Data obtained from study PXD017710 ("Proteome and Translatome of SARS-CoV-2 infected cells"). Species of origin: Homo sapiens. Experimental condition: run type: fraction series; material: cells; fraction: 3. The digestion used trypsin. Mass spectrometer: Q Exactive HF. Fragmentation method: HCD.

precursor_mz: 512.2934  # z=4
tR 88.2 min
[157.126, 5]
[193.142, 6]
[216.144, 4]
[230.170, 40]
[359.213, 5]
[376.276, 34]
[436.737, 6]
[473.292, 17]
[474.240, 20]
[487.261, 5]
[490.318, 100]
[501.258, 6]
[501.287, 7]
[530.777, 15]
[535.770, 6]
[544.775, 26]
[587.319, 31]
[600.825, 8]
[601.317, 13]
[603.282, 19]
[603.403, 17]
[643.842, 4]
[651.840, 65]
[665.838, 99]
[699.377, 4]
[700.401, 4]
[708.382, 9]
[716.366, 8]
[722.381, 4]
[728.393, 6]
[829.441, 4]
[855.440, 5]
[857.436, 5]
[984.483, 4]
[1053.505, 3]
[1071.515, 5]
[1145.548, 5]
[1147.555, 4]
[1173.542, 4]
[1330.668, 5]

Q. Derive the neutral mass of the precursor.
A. 2045.144 Da, i.e. (m/z − 1.00728) × 4.

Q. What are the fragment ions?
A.
376.28	y1
490.32	y2
603.40	y3
359.21	b1
474.24	b2
603.28	b3
716.37	b4
436.74	b5++
501.26	b6++
544.78	b7++
601.32	b8++
1330.67	b9
665.84	b9++
722.38	b10++
473.29	y2-NH3
855.44	b5-NH3
984.48	b6-NH3
1071.52	b7-NH3
535.77	b7-H2O++
230.17	whole tag

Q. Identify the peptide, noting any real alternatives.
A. (+229.16)-EDELRESIEIINK(+229.16)
Est. probability: 99%
Runners-up: nothing close

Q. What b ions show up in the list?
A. b1, b2, b3, b4, b5, b6, b7, b8, b9 and b10.

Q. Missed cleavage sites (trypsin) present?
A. The enzyme failed to cut after R5, giving a count of 1.

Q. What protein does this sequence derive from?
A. Ornithine aminotransferase, mitochondrial (OAT, P04181), residues 422 to 434.